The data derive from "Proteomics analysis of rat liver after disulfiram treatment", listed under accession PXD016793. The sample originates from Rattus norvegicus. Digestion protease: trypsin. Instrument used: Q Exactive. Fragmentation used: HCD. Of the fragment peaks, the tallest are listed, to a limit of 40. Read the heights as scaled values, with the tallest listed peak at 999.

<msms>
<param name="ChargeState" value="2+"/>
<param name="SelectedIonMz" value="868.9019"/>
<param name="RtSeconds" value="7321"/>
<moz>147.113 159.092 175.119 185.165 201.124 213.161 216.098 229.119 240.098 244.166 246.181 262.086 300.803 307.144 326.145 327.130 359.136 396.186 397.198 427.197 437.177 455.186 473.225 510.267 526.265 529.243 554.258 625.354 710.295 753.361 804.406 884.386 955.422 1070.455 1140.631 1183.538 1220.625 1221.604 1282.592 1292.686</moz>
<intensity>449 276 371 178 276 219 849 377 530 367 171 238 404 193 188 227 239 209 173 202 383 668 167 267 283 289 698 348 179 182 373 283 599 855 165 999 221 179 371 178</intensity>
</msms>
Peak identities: 175.119 -> y1; 510.267 -> y4; 753.361 -> y6; 884.386 -> y7; 955.422 -> y8; 1070.455 -> y9; 1183.538 -> y10; 1282.592 -> y11; 240.098 -> b2; 327.130 -> b3; 455.186 -> b4; 554.258 -> b5; 437.177 -> b4-H2O; 526.265 -> a5; 185.165 -> VL-CO internal; 201.124 -> LD-CO internal; 213.161 -> VL internal; 216.098 -> QS internal; 229.119 -> LD internal
Peptide candidates:
#1 [-17.0265]-QQSQVLDAMQDSFTR [99%]
Monoisotopic mass: 1735.7835 Da | Share of listed intensity explained: 62% | Cleavages seen: 10 of 14 | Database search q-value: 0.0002 | Precursor neutral mass: 1735.789 Da | Order taken from the database: Q1-Q2, Q10-D11, S12-T14